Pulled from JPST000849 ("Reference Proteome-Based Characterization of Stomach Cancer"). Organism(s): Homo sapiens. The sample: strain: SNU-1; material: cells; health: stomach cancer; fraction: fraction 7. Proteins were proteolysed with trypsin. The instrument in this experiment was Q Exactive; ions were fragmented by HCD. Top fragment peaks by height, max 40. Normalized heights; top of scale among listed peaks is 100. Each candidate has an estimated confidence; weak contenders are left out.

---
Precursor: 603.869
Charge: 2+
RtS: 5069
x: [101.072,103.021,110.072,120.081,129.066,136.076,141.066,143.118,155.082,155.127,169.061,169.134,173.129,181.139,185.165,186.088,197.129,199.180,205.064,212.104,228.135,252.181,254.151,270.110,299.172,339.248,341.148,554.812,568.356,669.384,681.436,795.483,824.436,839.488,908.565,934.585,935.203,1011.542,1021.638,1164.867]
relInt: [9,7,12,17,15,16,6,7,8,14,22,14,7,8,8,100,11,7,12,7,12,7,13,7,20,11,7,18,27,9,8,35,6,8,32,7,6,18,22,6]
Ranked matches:
1. GQILNLTQALK(+8.01) [99%]
Chemical formula: C47[13C]6H95N13[15N]2O16 | Theoretical neutral mass: 1205.7223 Da | Share of listed intensity explained: 50% | Cleavages seen: 7 of 10 | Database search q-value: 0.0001 | From protein: Phosphatidylinositol 4-kinase type 2-alpha (PI4K2A, Q9BTU6) | Position in protein: 425-435
Peak annotations: 155.13 is y1 +K(+8.01); 339.25 is y3 +AL; 568.36 is y5 +TQ; 681.44 is y6 +L; 795.48 is y7 +N; 908.57 is y8 +L; 186.09 is b2 +GQ; 299.17 is b3 +I; 169.06 is b2-NH3; 228.14 is int(LN); 101.07 is imm(Q)